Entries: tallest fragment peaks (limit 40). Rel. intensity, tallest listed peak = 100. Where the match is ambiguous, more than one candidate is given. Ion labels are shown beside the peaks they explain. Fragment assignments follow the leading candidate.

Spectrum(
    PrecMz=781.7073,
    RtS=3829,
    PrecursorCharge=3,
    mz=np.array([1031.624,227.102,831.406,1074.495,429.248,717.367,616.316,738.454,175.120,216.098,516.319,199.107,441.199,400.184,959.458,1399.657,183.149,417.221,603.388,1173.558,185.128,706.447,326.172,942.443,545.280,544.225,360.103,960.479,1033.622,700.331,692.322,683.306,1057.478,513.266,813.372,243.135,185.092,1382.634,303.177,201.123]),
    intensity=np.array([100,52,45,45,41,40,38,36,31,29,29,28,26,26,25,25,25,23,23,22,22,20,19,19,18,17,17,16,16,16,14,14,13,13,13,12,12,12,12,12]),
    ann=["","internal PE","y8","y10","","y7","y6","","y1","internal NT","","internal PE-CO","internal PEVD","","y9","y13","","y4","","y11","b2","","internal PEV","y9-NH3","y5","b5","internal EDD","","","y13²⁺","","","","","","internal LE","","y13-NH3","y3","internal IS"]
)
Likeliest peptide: ALEDDISSLPEVDQNTAQNGAR
Match confidence: confident, 99%
Modified residues: none
Precursor error: +0.6 ppm
Explained intensity: 60%
Cleavages seen: 13 of 21
Neutral mass: 2342.100 Da
Order taken from the database: A1-L2, E3-D5, I6-L9, P10-E11, G20-A21

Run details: The sample under study is from Dreissena polymorpha. Enzyme used for proteolysis: trypsin. Instrument used: Q Exactive.